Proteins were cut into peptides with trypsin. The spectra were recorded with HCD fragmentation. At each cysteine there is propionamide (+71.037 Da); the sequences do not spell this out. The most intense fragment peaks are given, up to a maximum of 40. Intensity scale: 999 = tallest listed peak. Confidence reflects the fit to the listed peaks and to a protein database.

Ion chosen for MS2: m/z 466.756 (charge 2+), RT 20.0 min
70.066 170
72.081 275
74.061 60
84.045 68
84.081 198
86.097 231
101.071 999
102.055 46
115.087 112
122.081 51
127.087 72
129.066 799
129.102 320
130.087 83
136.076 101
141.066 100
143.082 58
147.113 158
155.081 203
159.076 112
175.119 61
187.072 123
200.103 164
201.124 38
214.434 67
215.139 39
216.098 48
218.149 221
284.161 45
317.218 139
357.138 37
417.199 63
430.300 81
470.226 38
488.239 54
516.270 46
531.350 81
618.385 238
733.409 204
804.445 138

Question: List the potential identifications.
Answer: GAADSTLVAK, probability 99%

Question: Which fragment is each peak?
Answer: 72.08: imm V, 74.06: imm T, 84.08: imm K-NH3, 86.10: imm L/I, 101.07: a2, 115.09: internal AA-CO, 129.07: b2, 129.10: y1-H2O, 130.09: y1-NH3, 143.08: internal AA, 147.11: y1, 159.08: internal AD-CO, 187.07: internal AD, 200.10: b3, 201.12: y2-NH3, 215.14: internal TL, 218.15: y2, 317.22: y3, 417.20: internal DSTL, 430.30: y4, 531.35: y5, 618.39: y6, 733.41: y7, 804.45: y8

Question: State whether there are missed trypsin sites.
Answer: No missed cleavages.